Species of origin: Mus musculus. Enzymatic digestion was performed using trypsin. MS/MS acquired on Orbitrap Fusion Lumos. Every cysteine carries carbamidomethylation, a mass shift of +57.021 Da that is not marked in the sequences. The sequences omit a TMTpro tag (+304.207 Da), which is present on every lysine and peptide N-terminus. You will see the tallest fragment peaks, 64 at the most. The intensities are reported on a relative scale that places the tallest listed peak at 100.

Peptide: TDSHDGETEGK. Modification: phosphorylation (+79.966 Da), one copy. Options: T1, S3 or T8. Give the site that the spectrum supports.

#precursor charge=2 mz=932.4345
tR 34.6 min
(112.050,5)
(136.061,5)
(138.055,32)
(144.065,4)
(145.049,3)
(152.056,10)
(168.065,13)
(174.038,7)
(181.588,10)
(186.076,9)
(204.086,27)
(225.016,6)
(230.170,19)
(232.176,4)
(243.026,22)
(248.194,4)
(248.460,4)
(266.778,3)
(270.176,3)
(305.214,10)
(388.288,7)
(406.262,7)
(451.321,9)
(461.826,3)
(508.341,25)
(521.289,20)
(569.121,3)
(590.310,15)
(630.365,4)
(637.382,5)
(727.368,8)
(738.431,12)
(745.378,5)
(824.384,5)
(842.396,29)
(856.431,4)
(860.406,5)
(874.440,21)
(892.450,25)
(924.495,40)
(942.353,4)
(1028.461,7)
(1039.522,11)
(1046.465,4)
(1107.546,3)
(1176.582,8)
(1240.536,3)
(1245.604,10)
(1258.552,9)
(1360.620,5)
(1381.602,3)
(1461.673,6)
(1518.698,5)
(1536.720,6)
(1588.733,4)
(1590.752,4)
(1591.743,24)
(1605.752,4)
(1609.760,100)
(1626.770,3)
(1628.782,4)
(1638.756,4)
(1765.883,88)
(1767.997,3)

S3 carries the modification: TDS(+79.97)HDGETEGK. Fits S3, not T1: b1 at 406.262 and b2 at 521.289. The site that agrees with y4 at 738.431, y6 at 924.495 and y7 at 1039.522 is S3 and not T8.

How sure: 0.99
Marked peaks:
451.321	y1
508.341	y2
637.382	y3
738.431	y4
924.495	y6
1039.522	y7
1176.582	y8
406.262	b1
521.289	b2
1245.604	y9-H3PO4
1360.620	y10-H3PO4
590.310	b3-H3PO4
727.368	b4-H3PO4
842.396	b5-H3PO4
1028.461	b7-H3PO4
1258.552	b9-H3PO4
305.214	intact tag